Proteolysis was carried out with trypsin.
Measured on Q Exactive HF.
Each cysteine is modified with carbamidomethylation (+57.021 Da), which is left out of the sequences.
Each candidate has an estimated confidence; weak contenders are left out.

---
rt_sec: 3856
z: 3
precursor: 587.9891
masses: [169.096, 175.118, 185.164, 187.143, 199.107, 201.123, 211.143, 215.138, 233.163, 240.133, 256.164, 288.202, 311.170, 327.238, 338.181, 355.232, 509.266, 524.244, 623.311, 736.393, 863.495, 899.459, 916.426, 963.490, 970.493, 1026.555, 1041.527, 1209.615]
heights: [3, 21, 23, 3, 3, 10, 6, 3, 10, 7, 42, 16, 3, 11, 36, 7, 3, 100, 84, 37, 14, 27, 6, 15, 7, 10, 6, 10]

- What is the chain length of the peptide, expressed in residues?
  It contains 17 residues.

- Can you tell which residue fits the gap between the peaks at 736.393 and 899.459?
  With a residue mass of 163.063, tyrosine (Y) matches the gap of 163.066.

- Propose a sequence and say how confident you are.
  VGVVPTPAAAYLVGEYR
ID confidence: 99%
Not ruled out: none found

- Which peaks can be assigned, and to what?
  169.096	internal-PA
175.118	y1
199.107	internal-PT
240.133	internal-PAA
256.164	b3
311.170	internal-PAAA
327.238	a4
338.181	y2
355.232	b4
509.266	internal-PTPAAA
524.244	y4
623.311	y5
736.393	y6
863.495	b10
899.459	y7
970.493	y8
1026.555	b11
1041.527	y9
1209.615	y11

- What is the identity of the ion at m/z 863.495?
  The ion observed at m/z 863.495 is b10. It represents the first 10 residues (VGVVPTPAAA), charge 1+.